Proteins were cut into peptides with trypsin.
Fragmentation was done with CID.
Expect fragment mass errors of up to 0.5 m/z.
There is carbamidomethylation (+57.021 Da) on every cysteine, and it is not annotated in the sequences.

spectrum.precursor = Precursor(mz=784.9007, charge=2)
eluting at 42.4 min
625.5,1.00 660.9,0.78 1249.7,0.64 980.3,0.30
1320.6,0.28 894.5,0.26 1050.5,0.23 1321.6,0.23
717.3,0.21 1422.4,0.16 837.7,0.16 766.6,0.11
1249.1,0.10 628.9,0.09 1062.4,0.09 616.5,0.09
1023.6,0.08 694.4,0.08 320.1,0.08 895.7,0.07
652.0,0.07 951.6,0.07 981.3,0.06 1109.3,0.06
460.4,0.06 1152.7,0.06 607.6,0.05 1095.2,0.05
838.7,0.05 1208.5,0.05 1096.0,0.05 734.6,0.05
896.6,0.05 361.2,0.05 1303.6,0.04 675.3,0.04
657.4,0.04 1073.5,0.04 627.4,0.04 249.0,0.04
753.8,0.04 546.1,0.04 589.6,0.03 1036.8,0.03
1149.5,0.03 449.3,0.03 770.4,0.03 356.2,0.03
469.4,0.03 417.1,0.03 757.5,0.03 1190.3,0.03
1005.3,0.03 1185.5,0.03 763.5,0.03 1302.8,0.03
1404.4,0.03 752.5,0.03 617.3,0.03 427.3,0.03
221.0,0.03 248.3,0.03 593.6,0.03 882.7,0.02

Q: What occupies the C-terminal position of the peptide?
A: Lysine, symbol K.

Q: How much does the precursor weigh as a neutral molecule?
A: 1567.787 Da [(m/z − 1.00728) × 2].

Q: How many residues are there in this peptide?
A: Residues: 14.

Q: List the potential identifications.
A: TFAPEEISSM[+15.9949]VLTK - 0.99

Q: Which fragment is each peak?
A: y(11)(2+) = 625.5, y(12)(2+) = 660.9, y(11) = 1249.7, y(12) = 1320.6, y(8) = 894.5, b(13) = 1422.4, y(11)-18(2+) = 616.5, y(9) = 1023.6, y(6) = 694.4, b(3) = 320.1, y(8) 13C = 895.7, b(10) = 1109.3, y(4) = 460.4, y(10) = 1152.7, b(11) = 1208.5, y(3) = 361.2, b(6) = 675.3, b(6)-18 = 657.4, b(2) = 249.0, b(5) = 546.1, b(7)-18 = 770.4, b(4) = 417.1, y(7)-18 = 763.5, a(2) = 221.0, y(2) = 248.3

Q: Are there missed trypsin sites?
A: Missed cleavages: none.

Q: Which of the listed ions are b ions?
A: b2, b3, b4, b5, b6, b10, b11 and b13.